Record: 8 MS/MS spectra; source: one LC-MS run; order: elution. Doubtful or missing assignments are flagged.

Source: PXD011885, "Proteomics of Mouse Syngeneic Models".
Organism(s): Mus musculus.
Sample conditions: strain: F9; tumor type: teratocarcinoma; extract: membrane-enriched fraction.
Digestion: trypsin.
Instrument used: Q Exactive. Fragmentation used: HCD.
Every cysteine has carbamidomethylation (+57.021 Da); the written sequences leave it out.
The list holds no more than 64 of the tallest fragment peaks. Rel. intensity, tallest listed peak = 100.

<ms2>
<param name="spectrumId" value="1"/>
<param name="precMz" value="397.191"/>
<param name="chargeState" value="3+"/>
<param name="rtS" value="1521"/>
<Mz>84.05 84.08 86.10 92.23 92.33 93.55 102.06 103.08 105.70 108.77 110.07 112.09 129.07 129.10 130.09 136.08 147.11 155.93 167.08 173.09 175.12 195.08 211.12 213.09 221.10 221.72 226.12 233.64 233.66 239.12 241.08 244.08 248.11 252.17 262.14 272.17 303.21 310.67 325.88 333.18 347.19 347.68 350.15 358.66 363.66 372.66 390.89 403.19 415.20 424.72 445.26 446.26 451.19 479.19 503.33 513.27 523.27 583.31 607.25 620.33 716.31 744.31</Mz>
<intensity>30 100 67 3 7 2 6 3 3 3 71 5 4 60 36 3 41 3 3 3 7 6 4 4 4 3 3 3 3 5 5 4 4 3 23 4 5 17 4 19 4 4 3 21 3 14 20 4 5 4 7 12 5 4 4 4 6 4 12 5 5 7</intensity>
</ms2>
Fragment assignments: y1 (147.11), y2 (262.14), y3 (333.18), y4 (446.26), y7^2+ (424.72), b2 (241.08), b4 (479.19), b5 (607.25), b6 (744.31), b6^2+ (372.66), y1-H2O (129.10), y1-NH3 (130.09), y6-H2O^2+ (347.19), a1 (84.05), a2 (213.09), a4 (451.19), internal TH-CO (211.12), internal TH-H2O (221.10), internal TH (239.12), internal HQH (403.19), Imm-K-NH3 (84.08), Imm-L/I (86.10), Imm-E (102.06), Imm-H (110.07)
Shortlist: {"[Gln->pyro-Glu]-QETHQHLADK": "90%"}
Explained intensity: 73%
From protein: Small ribosomal subunit protein uS5m (Mrps5, Q99N87)
Stretches of unproven order: Q1-E2

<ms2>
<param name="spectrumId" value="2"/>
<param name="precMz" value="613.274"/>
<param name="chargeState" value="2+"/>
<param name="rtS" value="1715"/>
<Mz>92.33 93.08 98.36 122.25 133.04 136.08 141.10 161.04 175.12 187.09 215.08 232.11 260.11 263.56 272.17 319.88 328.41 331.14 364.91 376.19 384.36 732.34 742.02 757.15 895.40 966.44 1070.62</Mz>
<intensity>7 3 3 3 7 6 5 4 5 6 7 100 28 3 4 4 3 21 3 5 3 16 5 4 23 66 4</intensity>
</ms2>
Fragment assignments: y1 (175.12), y3 (376.19), y6 (732.34), y7 (895.40), y8 (966.44), b2 (260.11), b3 (331.14), a1 (133.04), a2 (232.11), Imm-Y (136.08)
Shortlist: {"CVAYNNQSNR": "99%"}
Explained intensity: 79%
From protein: U3 small nucleolar RNA-associated protein 4 homolog (Utp4, Q8R2N2)
Stretches of unproven order: C1-V2, N5-Q7, S8-N9

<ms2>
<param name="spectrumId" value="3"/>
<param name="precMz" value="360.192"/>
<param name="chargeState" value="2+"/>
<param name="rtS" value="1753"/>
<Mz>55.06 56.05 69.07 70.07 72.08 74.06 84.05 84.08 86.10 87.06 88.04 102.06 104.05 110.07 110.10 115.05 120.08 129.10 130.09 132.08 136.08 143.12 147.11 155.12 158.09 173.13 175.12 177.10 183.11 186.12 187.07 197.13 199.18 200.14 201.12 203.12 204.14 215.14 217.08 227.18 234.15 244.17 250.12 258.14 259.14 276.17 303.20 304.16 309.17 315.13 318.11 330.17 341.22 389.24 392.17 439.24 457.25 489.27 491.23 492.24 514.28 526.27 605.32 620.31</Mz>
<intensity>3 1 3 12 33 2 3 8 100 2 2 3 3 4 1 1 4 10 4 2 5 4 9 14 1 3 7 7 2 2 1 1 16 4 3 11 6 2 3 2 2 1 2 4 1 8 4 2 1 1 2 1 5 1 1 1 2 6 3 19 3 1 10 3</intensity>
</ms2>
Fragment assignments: y1 (147.11), y2 (204.14), y3 (303.20), y5 (489.27), y6 (620.31), y1-H2O (129.10), y1-NH3 (130.09), y2-H2O (186.12), a2 (203.12), Imm-V (72.08), Imm-E-H2O (84.05), Imm-K-NH3 (84.08), Imm-E (102.06), Imm-M (104.05)
Shortlist: {"VMGEVGK": "90%"}
Explained intensity: 26%
From protein: ATP-citrate synthase (Acly, Q91V92)
Stretches of unproven order: G3-E4

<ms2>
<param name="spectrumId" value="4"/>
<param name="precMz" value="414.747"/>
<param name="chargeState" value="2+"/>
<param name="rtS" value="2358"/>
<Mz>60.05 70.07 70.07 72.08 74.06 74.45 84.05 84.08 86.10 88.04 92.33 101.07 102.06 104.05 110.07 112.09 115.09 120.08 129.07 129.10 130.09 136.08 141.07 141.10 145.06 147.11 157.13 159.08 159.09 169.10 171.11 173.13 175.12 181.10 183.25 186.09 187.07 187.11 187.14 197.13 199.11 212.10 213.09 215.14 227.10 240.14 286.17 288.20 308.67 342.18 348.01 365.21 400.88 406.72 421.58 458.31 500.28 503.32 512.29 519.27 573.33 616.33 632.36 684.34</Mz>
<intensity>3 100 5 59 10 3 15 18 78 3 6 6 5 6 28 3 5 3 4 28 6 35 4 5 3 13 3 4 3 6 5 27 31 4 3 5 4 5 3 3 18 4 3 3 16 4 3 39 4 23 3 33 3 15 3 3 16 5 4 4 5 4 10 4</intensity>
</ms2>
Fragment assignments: no ion series assigned
Shortlist: no peptide assigned

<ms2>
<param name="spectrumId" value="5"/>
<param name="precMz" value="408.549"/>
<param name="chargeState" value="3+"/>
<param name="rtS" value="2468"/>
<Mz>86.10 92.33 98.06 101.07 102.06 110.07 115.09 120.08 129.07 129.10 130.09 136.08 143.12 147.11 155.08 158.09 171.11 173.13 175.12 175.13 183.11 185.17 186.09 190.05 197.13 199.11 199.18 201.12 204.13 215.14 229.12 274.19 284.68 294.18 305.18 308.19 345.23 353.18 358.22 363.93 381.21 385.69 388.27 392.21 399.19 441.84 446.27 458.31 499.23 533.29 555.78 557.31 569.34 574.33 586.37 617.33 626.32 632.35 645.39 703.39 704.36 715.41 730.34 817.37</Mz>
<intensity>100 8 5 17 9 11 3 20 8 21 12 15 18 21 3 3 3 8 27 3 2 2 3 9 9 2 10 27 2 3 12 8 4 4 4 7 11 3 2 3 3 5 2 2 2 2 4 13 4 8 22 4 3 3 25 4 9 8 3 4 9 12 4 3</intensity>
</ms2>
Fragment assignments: no ion series assigned
Shortlist: no reliable match

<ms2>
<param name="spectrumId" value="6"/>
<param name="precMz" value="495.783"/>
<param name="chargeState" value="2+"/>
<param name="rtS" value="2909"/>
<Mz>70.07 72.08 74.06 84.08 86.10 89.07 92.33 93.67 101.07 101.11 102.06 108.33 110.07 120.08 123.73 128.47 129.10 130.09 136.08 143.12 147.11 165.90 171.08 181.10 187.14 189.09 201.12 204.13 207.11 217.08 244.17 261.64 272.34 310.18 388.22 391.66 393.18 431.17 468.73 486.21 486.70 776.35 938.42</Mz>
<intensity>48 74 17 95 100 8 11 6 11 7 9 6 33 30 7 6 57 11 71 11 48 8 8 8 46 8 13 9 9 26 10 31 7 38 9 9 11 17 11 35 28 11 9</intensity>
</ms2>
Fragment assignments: no ion series assigned
Shortlist: no reliable match

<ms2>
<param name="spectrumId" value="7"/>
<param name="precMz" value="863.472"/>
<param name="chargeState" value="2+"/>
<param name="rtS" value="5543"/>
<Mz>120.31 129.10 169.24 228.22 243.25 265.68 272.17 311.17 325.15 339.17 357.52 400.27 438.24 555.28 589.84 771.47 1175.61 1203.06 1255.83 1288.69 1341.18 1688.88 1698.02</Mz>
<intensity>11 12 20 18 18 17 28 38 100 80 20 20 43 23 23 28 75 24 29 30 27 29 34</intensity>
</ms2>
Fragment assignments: no ion series assigned
Shortlist: unassigned

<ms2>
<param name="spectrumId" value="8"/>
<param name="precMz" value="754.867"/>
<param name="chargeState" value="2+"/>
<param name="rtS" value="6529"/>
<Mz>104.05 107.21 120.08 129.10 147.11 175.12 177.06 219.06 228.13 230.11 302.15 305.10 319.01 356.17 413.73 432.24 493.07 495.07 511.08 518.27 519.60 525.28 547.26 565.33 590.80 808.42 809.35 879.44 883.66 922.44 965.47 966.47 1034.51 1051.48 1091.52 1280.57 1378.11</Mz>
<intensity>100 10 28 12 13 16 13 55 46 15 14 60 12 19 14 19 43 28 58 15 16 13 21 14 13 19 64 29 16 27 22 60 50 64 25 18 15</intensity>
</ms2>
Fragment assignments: y1 (175.12), y3 (432.24), y4 (547.26), y6 (809.35), y7 (922.44), y8 (1051.48), y10 (1280.57), b2 (228.13), Imm-F (120.08)
Shortlist: {"LNTQEIFDDWAR with an M+1 precursor": "90%"}
Explained intensity: 28%
Stretches of unproven order: L1-N2, T3-Q4, F7-D8, W10-A11